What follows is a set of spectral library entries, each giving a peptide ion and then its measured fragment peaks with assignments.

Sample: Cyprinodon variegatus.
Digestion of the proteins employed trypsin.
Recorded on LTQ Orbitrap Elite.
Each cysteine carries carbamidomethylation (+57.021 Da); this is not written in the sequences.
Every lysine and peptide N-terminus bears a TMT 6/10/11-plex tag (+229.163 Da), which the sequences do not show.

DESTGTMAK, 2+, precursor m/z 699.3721
121.923,2; 141.102,2; 156.123,2; 164.501,2; 169.097,2;
173.150,2; 174.210,2; 175.188,1; 186.153,4; 187.597,2;
187.605,2; 188.160,3; 192.551,2; 204.388,1; 208.560,2;
228.310,2; 229.167,2; 230.170,48 = tag ion; 230.194,2; 235.880,2;
241.335,2; 245.185,2; 251.248,90; 253.242,77; 255.249,100;
255.261,71; 257.255,31; 257.268,19; 259.262,31; 259.750,2;
261.269,35; 264.586,2; 267.748,2; 272.108,2; 273.213,6;
284.007,2; 287.033,2; 294.949,2; 300.885,1; 311.775,2;
321.570,2; 327.173,2; 328.445,2; 330.272,2; 345.198,13 = b1;
376.276,16 = y1; 379.207,2; 403.368,2; 411.704,2; 429.088,14;
430.322,2; 435.732,2; 444.580,7; 445.771,5; 446.245,12 = a2;
447.313,12 = y2; 474.239,9 = b2; 479.385,2; 484.683,2; 531.224,2;
533.277,5 = a3; 561.273,11 = b3; 578.351,7 = y3; 603.656,2; 613.712,2;
634.326,6 = a4; 644.310,3 = b4-18; 662.321,7 = b4; 671.377,4; 679.401,3 = y4;
719.340,9 = b5; 736.426,5 = y5; 753.866,2; 792.393,6 = a6; 820.386,16 = b6;
836.258,3; 837.474,5 = y6; 840.288,2; 895.394,3; 951.423,10 = b7;
963.947,3; 1004.796,3; 1013.954,3; 1026.408,3; 1031.335,3;
1063.514,3; 1168.565,4; 1196.610,3; 1239.602,5; 1240.600,13;
1242.621,28; 1304.244,3; 1346.434,4; 1397.735,51 = precursor
Reliability: firm, 99%